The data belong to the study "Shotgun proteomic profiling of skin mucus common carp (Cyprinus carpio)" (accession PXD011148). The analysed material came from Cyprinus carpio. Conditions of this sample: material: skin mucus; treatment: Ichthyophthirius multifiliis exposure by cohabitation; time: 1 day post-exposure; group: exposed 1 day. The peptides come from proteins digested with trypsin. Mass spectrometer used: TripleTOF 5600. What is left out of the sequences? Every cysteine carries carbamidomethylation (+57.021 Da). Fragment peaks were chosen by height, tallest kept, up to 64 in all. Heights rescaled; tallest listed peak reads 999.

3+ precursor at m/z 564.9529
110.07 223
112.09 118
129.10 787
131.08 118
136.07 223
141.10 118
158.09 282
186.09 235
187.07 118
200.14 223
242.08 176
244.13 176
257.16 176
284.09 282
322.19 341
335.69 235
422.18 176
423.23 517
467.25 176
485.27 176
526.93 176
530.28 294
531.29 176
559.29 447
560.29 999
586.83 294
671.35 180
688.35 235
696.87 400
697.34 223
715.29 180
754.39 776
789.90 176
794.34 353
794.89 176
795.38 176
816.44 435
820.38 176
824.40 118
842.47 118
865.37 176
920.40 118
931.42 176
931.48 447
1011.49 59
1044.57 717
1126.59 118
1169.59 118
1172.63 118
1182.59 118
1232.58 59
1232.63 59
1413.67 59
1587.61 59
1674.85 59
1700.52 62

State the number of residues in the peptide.
The peptide has 14 residues.

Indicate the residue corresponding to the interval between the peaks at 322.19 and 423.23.
Delta = 101.04; match: threonine (T) (residue mass 101.05).

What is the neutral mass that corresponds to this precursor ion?
In daltons, 1691.837, from (m/z − 1.00728) × 3.

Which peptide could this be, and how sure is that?
NADGYKLDKQHTFR - confident, 99%

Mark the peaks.
322.19 y2+ +FR
423.23 y3+ +T
560.29 y4+ +H
688.35 y5+ +Q
816.44 y6+ +K
931.48 y7+ +D
1044.57 y8+ +L
586.83 y9++ +K
696.87 y11++ +GY
754.39 y12++ +D
789.90 y13++ +A
186.09 b2+ +NA
284.09 b3-NH3+
158.09 a2+
559.29 precursor-NH3+++
485.27 int(LDKQ)
110.07 immonium H
112.09 immonium R-NH3
136.07 immonium Y

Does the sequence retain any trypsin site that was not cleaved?
Missed cleavages: 2; C-terminal to K6 and K9.

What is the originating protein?
Eukaryotic translation initiation factor 3 subunit B (EIF3B, A0A8C1PZH6), residues 117 to 130 (shared; other genes: 5).